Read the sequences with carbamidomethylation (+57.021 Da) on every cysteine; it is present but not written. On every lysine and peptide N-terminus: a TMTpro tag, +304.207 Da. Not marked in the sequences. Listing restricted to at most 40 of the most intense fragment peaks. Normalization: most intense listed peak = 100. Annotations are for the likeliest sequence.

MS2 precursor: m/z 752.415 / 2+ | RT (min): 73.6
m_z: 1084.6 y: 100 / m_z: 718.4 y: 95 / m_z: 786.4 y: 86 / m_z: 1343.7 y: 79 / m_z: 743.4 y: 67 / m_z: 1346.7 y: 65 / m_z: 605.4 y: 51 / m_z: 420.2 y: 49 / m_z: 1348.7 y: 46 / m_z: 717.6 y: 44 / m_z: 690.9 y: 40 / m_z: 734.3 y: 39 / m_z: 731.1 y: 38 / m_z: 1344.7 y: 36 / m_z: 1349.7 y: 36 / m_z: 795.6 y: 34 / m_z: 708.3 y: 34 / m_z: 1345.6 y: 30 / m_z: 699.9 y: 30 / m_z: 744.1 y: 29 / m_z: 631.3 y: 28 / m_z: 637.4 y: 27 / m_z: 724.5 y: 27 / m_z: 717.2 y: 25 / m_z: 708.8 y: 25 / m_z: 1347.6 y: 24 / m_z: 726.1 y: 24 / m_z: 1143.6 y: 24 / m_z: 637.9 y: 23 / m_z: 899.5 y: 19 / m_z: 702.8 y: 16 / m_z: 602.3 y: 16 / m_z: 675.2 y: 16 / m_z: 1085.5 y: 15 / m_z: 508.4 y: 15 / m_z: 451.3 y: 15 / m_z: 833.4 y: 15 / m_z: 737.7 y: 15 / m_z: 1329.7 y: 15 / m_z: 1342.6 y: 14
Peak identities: 786.4 is y7 | 899.5 is y8 +L | 1084.6 is y10 +NA | 420.2 is b1 +D | 605.4 is b3 +NA | 718.4 is b4 +L | 1143.6 is b9 | 1329.7 is b10 +W | 743.4 is p-18^2 | 1085.5 is y10 M+1
Peptide: DNALPGSAIWR (confidence 0.99)
Mods: only the fixed ones
Backbone bonds with an ion: 5 of 10
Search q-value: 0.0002
Protein: Amino acid/metabolite permease in hypothetical Actinobacterial gene cluster, BAT1-like (KY5_7301c, A0A291QKT5)
Taxon: Streptomyces formicae
Residues whose order the peaks leave open: N2-A3, P5-I9

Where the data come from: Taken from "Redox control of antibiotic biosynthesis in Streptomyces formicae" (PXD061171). Organism of origin: Streptomyces formicae. Sample details: material: whole-cell biomass; medium: SFM agar; time: 5 days growth. Proteins were proteolysed with trypsin. Fragmentation was carried out by CID, with Orbitrap Eclipse as the instrument. Fragments were measured at unit resolution, so match them within 0.5 m/z.